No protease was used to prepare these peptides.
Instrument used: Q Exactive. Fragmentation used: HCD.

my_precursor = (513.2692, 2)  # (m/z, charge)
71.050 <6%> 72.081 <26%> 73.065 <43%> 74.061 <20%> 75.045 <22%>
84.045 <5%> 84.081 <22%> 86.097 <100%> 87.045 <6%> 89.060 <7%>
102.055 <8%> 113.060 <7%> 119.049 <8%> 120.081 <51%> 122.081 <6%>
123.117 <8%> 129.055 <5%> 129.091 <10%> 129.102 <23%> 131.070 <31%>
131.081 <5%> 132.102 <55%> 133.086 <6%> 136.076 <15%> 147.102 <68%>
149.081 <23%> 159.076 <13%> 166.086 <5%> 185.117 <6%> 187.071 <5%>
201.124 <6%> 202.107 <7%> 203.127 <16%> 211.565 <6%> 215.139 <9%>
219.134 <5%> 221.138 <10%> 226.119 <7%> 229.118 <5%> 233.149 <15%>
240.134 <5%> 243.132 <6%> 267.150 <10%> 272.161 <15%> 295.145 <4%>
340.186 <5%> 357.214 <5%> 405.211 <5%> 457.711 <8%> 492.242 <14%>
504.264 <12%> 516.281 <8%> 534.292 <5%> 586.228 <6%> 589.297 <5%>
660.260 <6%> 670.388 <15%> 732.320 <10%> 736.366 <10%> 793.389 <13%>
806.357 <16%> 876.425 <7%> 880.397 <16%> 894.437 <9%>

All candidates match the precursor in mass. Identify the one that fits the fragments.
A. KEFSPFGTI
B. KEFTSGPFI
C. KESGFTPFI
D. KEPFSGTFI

Chosen: A (KEFSPFGTI). b and y ions with a match: 9 for A, 3 for B, 2 for C and 3 for D.

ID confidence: 0.99
Marked peaks:
74.061,immonium T
84.045,immonium E-H2O
84.081,immonium K-NH3
86.097,immonium L/I
102.055,immonium E
120.081,immonium F
132.102,y_1
215.139,y_2-H2O
233.149,y_2
240.134,b_2-H2O
272.161,y_3-H2O
405.211,b_3
492.242,b_4
504.264,prec-H2O^2+
516.281,y_5-H2O
534.292,y_5
589.297,b_5
736.366,b_6
793.389,b_7
876.425,b_8-H2O
894.437,b_8